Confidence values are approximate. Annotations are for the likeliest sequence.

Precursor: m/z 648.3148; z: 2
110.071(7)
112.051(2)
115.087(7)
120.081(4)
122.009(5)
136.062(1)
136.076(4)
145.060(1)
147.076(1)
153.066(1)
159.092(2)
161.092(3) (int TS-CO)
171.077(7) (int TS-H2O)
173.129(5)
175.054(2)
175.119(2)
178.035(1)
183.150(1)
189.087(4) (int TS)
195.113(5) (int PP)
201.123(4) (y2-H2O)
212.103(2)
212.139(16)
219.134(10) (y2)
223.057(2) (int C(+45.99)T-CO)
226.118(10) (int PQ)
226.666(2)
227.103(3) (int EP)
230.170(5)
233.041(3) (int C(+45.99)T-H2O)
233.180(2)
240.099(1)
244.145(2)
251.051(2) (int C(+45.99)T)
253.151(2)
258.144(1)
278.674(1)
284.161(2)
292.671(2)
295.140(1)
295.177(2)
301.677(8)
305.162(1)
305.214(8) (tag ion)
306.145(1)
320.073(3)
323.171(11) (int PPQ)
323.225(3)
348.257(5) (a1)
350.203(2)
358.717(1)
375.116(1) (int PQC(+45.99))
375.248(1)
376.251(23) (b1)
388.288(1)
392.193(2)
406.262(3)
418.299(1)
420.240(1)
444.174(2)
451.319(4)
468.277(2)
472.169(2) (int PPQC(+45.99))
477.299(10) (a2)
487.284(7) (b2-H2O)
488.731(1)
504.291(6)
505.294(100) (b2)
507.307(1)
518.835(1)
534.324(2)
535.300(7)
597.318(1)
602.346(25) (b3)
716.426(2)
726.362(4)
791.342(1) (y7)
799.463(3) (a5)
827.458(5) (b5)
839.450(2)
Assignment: (+304.21)-AEPPQC(+45.99)TSL
Reliability: 0.95
Modified residues: a TMTpro tag on the N-terminus and methylthio (MMTS) blocking on C6
Precursor mass error: -5.5 ppm
Explained intensity: 63%
Source protein: Small ribosomal subunit protein RACK1 (RACK1, P63244)
Position in protein: 281-289
Species: Homo sapiens
Observed mass: 1294.615 Da
Termini: one end was not made by the enzyme
Residues whose order the peaks leave open: P4-Q5, C6-T7, S8-L9

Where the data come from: Species: Homo sapiens. The sample: strain: LNCaP; material: nuclear lysate. Proteolytic enzyme: trypsin. Spectra were acquired by HCD fragmentation; the instrument was Orbitrap Exploris 480.